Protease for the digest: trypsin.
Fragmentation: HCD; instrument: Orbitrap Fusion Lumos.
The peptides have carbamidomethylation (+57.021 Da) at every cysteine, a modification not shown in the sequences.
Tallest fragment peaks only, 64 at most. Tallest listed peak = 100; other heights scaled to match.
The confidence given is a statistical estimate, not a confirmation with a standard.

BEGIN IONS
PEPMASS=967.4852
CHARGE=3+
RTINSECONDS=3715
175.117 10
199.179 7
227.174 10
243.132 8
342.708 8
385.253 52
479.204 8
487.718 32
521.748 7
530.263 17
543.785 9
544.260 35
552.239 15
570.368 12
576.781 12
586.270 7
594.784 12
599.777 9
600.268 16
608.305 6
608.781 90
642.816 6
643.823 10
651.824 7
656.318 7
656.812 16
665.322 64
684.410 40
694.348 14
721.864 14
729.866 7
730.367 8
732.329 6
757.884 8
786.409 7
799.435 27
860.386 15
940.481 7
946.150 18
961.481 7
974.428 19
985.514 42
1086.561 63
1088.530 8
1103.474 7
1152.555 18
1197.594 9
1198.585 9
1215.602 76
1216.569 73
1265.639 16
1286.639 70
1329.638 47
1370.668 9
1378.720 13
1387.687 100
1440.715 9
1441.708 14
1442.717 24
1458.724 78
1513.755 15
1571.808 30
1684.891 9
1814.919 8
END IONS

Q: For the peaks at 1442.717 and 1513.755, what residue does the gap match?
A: The spacing of 71.038 matches alanine (A), whose residue mass is 71.037.

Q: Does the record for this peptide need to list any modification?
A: Yes, the following: oxidation on M5.

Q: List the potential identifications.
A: IADRM(+15.99)EQNLELLATAETWDNGKPIR (0.99)

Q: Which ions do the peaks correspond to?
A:
175.117  y1
199.179  LL-CO internal
227.174  LL internal
243.132  LE internal
342.708  y6^2
385.253  y3
479.204  b8-NH3^2
487.718  b8^2
543.785  y9^2
544.260  b9^2
570.368  y5
599.777  b10-H2O^2
600.268  b10-NH3^2
608.305  y10^2
608.781  b10^2
643.823  y11^2
656.318  b11-H2O^2
656.812  b11-NH3^2
665.322  b11^2
684.410  y6
694.348  y12^2
721.864  b12^2
729.866  y13^2
730.367  y13^2 isotope
732.329  b6
786.409  y14^2
799.435  y7
860.386  b7
946.150  prec-CH4SO^3
961.481  prec-H2O^3
974.428  b8
985.514  y8
1086.561  y9
1152.555  b10-CH4SO
1197.594  y10-H2O
1198.585  y10-NH3
1215.602  y10
1265.639  b11-CH4SO
1286.639  y11
1329.638  b11
1370.668  y12-NH3
1378.720  b12-CH4SO
1387.687  y12
1440.715  y13-H2O
1441.708  y13-NH3
1442.717  b12
1458.724  y13
1513.755  b13
1571.808  y14
1684.891  y15

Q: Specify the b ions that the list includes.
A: b6, b7, b8, b9, b10, b11, b12 and b13.